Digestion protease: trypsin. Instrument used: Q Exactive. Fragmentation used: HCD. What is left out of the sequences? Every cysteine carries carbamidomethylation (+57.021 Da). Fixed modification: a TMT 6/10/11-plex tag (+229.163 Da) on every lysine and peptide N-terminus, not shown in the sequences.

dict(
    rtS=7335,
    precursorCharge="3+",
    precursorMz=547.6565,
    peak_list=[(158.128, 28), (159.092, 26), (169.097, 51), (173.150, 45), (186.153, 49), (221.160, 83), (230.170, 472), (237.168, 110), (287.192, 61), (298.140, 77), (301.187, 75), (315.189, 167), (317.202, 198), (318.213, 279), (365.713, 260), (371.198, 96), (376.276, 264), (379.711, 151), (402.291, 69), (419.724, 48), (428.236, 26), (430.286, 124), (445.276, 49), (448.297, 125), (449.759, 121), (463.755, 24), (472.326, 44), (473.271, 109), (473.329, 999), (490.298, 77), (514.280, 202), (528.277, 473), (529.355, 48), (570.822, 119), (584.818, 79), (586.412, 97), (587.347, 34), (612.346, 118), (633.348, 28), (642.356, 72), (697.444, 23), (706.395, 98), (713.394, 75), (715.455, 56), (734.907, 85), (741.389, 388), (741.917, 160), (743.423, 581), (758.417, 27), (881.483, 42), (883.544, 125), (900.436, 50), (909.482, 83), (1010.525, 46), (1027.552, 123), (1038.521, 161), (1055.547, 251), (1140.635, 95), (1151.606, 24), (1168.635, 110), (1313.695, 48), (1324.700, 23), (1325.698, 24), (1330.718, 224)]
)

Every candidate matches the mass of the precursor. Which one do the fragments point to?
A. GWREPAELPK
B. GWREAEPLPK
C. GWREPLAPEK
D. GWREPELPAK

A, that is, GWREPAELPK. Tally of matched b and y ions: 18 for A, 15 for B, 9 for C and 9 for D.

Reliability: firm
Peaks accounted for: immonium W (159.092) | internal PA (169.097) | intact tag (230.170) | y2(2+) (237.168) | b1 (287.192) | internal EPA (298.140) | b3(2+) (315.189) | b4-NH3(2+) (371.198) | y1 (376.276) | b4(2+) (379.711) | b5-NH3(2+) (419.724) | b5(2+) (428.236) | a2 (445.276) | b6(2+) (463.755) | b2 (473.271) | y2 (473.329) | b7(2+) (528.277) | b8(2+) (584.818) | y3 (586.412) | b3-NH3 (612.346) | b9(2+) (633.348) | y4-H2O (697.444) | y4 (715.455) | b4-NH3 (741.389) | b4 (758.417) | y6 (883.544) | b6-NH3 (909.482) | a7 (1027.552) | b7-NH3 (1038.521) | b7 (1055.547) | a8 (1140.635) | b8-NH3 (1151.606) | b8 (1168.635)